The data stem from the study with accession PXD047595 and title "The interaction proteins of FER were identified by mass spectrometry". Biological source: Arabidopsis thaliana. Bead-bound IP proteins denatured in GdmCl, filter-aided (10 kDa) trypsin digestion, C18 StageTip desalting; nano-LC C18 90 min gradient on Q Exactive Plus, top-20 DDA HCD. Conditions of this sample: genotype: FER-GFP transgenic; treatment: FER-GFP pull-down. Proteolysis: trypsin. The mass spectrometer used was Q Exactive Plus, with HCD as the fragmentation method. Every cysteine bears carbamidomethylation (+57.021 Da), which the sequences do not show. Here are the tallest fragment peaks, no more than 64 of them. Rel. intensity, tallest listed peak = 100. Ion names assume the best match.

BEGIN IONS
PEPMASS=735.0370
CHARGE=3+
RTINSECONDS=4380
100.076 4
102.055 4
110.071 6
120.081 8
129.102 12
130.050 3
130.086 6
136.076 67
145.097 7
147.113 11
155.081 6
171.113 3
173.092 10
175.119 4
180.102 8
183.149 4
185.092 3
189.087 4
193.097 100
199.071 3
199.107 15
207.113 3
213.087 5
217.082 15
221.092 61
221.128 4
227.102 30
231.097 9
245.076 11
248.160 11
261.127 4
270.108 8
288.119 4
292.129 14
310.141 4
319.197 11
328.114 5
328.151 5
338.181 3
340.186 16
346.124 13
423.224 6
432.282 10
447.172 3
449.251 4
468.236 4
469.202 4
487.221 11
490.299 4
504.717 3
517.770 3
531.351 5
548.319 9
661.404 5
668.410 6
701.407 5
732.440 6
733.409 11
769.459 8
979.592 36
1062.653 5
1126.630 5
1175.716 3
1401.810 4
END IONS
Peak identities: imm E 102.055; imm H 110.071; y1-H2O+ 129.102; y1-NH3+ 130.086; imm Y 136.076; int(AT-CO) 145.097; y1+ 147.113; int(AT-H2O) 155.081; int(TP-CO) 171.113; int(AT) 173.092; int(TD-CO) 189.087; a2+ 193.097; int(TD-H2O) 199.071; int(TP) 199.107; int(ET-H2O) 213.087; int(TD) 217.082; b2+ 221.092; int(PE) 227.102; int(ET) 231.097; int(DE) 245.076; y2+ 248.160; int(LM[Oxidation]) 261.127; int(ATD-H2O) 270.108; int(ATD) 288.119; b3+ 292.129; int(ETP-H2O) 310.141; y3+ 319.197; int(TDE-H2O) 328.114; int(ETP) 328.151; int(THV) 338.181; int(PEL) 340.186; int(TDE) 346.124; y4+ 432.282; int(TDET) 447.172; int(PLTH) 449.251; int(PELM[Oxidation]) 487.221; y9++ 490.299; y5+ 531.351; int(PLTHV) 548.319; int(PLTHVL) 661.404; y6+ 668.410; y13-CH4SO++ 701.407; y13++ 733.409; y7+ 769.459; y9+ 979.592; y10+ 1126.630; y11-CH4SO+ 1175.716; y13-CH4SO+ 1401.810
Sequence: GYATDETPELM[Oxidation]PLTHVLATK
Est. probability: 99%
Other contenders: nothing close
Modifications: oxidation on M11; Elemental formula: C97H155N23O33S; Calculated mass: 2202.0878 Da; Precursor error: +0.6 ppm; Explained intensity: 90%; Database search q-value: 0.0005